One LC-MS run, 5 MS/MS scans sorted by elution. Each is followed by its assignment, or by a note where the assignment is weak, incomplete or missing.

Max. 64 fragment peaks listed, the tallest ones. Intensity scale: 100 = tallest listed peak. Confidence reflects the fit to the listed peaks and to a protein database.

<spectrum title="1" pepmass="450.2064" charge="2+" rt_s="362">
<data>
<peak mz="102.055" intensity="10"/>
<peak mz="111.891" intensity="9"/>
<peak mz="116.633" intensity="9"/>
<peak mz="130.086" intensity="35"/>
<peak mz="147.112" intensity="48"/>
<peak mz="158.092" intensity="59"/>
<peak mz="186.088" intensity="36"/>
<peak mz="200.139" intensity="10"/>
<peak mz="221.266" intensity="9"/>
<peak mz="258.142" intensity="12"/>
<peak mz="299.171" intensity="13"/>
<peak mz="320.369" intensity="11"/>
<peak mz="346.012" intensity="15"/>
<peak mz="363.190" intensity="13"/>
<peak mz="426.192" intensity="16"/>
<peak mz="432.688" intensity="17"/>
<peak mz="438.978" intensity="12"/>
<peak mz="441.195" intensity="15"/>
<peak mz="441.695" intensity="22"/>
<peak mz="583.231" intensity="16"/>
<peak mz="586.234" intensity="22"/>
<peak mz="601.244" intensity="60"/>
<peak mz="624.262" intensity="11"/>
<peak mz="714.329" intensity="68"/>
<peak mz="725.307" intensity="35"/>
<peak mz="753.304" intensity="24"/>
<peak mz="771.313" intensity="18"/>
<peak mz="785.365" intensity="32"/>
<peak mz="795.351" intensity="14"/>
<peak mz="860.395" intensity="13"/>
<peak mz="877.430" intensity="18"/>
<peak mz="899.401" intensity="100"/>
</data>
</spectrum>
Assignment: NAISESEK, carrying a sodium ion in place of a proton (+21.982 Da) at an undetermined site (0.90)
Protein match: Vitellogenin-like (AOXY_G13922, A0AAD8G1Q3)
What each peak is:
imm(E): 102.06
y1-NH3+: 130.09
y1+: 147.11
a2+: 158.09
b2+: 186.09
y2-H2O+: 258.14
b3+: 299.17
y3+: 363.19
precursor-NH3++: 441.70
y5-H2O+: 583.23
y5+: 601.24
b6+: 624.26
y6+: 714.33
a7+: 725.31
b7+: 753.30
y7+: 785.37

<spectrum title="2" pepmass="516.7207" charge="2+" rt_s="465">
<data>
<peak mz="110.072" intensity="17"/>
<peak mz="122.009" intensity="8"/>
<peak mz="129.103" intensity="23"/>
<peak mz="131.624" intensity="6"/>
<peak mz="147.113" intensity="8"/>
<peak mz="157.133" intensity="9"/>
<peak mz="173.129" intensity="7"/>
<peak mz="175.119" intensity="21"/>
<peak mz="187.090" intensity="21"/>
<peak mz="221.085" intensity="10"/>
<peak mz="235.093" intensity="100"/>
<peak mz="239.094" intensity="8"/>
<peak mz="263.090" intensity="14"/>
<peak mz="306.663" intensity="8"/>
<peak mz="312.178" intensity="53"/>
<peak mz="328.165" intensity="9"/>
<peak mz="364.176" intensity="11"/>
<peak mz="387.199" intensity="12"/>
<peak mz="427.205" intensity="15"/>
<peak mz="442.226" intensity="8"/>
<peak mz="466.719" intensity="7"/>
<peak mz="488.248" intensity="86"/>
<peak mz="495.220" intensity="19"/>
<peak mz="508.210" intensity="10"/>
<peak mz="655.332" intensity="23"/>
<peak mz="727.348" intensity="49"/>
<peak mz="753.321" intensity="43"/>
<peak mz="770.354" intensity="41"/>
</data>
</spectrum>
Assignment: C[+45.9877]LDGK[+43.0058]DHR (0.90)
Molecular formula: C39H65N15O14S2
Calculated monoisotopic mass: 1031.4277 Da
What each peak is:
imm(H): 110.07
a1+: 122.01
y1+: 175.12
a2+: 235.09
b2+: 263.09
y2+: 312.18
y5++: 328.17
y3+: 427.21
y7++: 442.23
precursor-NH3++: 508.21
y5+: 655.33
y6-NH3+: 753.32
y6+: 770.35

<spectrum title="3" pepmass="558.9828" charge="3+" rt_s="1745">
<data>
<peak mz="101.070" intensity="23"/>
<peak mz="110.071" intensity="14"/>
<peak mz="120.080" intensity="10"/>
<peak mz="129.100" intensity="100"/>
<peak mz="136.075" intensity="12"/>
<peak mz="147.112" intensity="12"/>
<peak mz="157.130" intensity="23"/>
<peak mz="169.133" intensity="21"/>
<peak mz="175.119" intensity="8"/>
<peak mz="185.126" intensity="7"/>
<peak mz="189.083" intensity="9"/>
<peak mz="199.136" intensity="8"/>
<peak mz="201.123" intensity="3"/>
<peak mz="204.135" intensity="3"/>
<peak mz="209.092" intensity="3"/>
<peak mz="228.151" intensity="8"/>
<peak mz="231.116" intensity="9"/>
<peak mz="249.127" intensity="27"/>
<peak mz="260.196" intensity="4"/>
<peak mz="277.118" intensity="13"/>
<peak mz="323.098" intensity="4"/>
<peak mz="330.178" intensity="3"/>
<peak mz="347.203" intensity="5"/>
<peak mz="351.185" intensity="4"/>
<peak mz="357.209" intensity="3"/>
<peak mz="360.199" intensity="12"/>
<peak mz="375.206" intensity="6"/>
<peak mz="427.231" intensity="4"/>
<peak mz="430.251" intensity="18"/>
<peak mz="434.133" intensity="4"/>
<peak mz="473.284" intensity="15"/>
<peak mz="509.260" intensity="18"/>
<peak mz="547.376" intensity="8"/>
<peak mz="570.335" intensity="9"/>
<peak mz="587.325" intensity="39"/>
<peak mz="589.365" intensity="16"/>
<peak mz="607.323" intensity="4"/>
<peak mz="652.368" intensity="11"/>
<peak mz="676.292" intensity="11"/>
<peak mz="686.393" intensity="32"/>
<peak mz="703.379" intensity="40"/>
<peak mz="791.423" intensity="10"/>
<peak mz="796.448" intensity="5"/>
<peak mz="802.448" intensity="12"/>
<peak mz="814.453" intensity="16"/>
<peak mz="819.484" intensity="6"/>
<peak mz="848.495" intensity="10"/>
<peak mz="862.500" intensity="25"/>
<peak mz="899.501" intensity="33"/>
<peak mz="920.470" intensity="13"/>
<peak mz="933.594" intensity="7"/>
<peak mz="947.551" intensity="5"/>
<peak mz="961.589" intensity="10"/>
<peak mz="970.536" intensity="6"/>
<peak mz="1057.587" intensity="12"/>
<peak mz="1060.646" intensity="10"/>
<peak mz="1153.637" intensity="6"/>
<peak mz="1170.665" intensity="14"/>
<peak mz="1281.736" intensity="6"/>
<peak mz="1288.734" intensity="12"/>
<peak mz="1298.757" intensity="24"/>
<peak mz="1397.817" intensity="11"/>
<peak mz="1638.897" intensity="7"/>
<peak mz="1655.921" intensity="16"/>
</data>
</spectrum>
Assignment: EFVKLDKQVNLQGR picked at isotope +1 (0.99)
Molecular formula: C74H124N22O22
Calculated monoisotopic mass: 1672.9261 Da
What each peak is:
imm(Q): 101.07
imm(F): 120.08
y1+: 175.12
a2+: 249.13
b2+: 277.12
y3+: 360.20
y4+: 473.28
y5+: 587.33
y6+: 686.39
y7+: 814.45
b8-H2O+: 970.54
y9+: 1057.59
y10-NH3+: 1153.64
y10+: 1170.67
y11-NH3+: 1281.74
y11+: 1298.76
y12+: 1397.82

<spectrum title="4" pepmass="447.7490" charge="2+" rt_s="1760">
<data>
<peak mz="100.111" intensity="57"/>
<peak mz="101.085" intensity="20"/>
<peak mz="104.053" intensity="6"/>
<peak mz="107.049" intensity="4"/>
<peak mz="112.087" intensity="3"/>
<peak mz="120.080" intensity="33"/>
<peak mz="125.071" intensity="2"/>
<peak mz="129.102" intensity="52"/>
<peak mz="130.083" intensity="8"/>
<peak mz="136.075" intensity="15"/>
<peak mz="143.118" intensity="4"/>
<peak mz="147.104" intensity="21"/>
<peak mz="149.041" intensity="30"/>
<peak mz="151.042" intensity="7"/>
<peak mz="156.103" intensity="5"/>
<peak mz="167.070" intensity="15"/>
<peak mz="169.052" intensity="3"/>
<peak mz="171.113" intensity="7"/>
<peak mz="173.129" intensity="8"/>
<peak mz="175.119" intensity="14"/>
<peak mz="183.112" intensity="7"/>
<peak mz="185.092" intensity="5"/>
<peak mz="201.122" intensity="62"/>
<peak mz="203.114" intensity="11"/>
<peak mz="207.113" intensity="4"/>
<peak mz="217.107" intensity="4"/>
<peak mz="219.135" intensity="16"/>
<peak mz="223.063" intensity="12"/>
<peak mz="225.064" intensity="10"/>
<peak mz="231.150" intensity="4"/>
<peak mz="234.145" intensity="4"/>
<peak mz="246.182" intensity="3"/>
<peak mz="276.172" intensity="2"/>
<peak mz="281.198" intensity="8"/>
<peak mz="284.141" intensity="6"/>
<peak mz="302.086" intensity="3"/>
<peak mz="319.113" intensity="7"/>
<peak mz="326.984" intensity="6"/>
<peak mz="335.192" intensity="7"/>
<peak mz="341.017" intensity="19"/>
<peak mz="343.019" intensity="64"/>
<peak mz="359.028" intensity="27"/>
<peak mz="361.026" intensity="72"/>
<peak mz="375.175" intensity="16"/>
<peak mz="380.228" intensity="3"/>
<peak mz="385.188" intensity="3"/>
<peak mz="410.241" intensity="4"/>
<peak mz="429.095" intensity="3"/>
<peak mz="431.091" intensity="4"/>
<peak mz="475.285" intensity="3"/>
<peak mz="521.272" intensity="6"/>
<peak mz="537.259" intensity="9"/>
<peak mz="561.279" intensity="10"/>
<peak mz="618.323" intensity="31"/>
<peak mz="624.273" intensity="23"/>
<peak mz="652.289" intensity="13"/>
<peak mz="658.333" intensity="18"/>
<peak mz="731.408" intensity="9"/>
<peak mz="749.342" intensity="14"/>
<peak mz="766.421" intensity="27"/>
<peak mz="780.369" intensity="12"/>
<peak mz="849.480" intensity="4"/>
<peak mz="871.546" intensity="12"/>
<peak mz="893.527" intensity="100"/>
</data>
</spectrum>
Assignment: KFPWTSK picked at isotope +1 (0.50)
What each peak is:
imm(F): 120.08
y1-H2O+: 129.10
y2+: 234.15
b2+: 276.17
y3+: 335.19
y4+: 521.27
y5+: 618.32

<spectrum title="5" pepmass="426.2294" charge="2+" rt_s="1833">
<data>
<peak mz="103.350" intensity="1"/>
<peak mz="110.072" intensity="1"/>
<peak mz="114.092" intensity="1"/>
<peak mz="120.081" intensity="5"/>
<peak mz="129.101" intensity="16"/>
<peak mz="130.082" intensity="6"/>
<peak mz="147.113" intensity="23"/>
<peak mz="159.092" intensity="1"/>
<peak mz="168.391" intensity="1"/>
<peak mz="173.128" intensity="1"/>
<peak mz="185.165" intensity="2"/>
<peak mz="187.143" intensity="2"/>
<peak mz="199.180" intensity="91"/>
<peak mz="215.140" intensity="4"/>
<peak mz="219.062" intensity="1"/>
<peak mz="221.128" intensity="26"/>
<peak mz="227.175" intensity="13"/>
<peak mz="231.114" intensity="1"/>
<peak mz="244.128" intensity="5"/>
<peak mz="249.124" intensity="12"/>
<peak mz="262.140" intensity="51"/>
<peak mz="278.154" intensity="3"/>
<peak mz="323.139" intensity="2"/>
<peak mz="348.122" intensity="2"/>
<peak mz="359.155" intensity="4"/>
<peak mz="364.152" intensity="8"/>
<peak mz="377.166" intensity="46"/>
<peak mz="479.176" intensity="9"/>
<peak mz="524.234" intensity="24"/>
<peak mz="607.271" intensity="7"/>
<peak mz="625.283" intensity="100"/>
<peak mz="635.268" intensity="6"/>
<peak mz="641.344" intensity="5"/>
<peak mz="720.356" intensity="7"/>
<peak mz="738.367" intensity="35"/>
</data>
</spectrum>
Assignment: IITFN[+0.9840]DK (0.95)
Molecular formula: C39H62N8O13
Calculated monoisotopic mass: 850.4436 Da
What each peak is:
imm(F): 120.08
y1-H2O+: 129.10
y1+: 147.11
IT-CO internal: 187.14
a2+: 199.18
IT internal: 215.14
TF-CO internal: 221.13
b2+: 227.18
TF-H2O internal: 231.11
y2-H2O+: 244.13
TF internal: 249.12
y2+: 262.14
y3-H2O+: 359.16
TFN[+0.9840] internal: 364.15
y3+: 377.17
TFN[+0.9840]D internal: 479.18
y4+: 524.23
y5-H2O+: 607.27
y5+: 625.28
y6-H2O+: 720.36
y6+: 738.37

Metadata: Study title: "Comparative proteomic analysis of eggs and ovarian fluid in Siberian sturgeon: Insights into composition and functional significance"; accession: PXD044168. The sample derives from Acipenser baerii. The proteins were cleaved with trypsin. Instrument of acquisition: Orbitrap Exploris 480.